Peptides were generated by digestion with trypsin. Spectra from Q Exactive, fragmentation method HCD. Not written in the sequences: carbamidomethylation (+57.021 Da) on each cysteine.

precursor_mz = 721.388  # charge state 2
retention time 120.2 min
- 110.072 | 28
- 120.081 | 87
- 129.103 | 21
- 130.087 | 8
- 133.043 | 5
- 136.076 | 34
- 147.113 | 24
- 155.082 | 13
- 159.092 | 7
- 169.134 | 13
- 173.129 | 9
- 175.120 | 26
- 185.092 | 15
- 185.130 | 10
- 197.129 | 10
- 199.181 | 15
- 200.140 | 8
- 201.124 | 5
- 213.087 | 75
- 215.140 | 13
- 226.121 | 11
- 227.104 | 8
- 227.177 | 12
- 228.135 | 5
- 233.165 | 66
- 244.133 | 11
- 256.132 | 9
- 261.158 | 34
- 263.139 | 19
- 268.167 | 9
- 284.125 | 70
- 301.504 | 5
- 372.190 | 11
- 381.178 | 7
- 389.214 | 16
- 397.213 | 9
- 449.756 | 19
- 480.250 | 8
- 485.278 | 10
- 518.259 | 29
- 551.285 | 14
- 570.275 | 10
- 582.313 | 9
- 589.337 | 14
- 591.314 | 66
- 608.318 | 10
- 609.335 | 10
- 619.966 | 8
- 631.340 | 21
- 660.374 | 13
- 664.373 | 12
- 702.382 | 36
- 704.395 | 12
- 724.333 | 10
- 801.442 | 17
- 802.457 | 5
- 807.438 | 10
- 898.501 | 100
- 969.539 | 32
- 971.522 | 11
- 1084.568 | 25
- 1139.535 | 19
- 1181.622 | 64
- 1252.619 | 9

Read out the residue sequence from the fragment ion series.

The precursor appears at m/z 721.388 with charge 2+; its neutral mass is 1440.761 Da.

Here is the y series, read from the C-terminus and starting from water plus a proton (19.018):
y1 147.113: +128.095 = K
y3 389.214: +242.101 = a gap, perhaps N + Q
y4 518.259: +129.045 = E
y5 631.340: +113.081 = L/I
y6 702.382: +71.042 = A
y7 801.442: +99.060 = V
y8 898.501: +97.059 = P
y9 969.539: +71.038 = A
y10 1084.568: +115.029 = D
Last y ion to whole peptide (MH+): 357.20 = a stretch of undetermined residues

b series, N-terminal end first, starting from the mass of a proton (1.007):
b2 261.158: +260.151 = a gap, perhaps F + L/I
b ion 1181.622: +920.464 = a stretch of undetermined residues
Gap between the last b ion and the whole peptide (MH+, less water): 242.14 = a gap, perhaps E + L/I, or K + N

Across the two ladders, b 261.158 to the complement of y 1084.568: 97.05 = P
Across the two ladders, b 1181.622 to the complement of y 389.214: 128.06 = Q
Across the two ladders, b 1181.622 to the complement of y 147.113: 114.04 = N

From these steps alone: [gap 260.151]PDAPVALEQNK. Leu and Ile weigh the same, so both are written L.

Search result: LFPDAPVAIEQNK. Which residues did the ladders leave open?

LF weighs 260.152, for the gap of 260.151.
Peptide mass: 1440.761 Da (calculated).

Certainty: 0.99
Fragment annotation: y8 at 898.501; imm. F at 120.081; internal PD at 213.087; internal PDA at 284.125; y11++ at 591.314; a2 at 233.165; b11 at 1181.622; y6 at 702.382; b2 at 261.158; y9 at 969.539; y4 at 518.259; y10 at 1084.568; y1 at 147.113; y5 at 631.340; y1-H2O at 129.103; y8++ at 449.756; y7 at 801.442; y3 at 389.214; internal PD-CO at 185.092; internal PDAPVA at 551.285; internal PV-CO at 169.134; y3-NH3 at 372.190; y2-NH3 at 244.133; internal PV at 197.129; internal AI at 185.130; y9++ at 485.278; y11-H2O++ at 582.313; internal APV at 268.167; y1-NH3 at 130.087; internal PDAPV at 480.250; internal PDAP at 381.178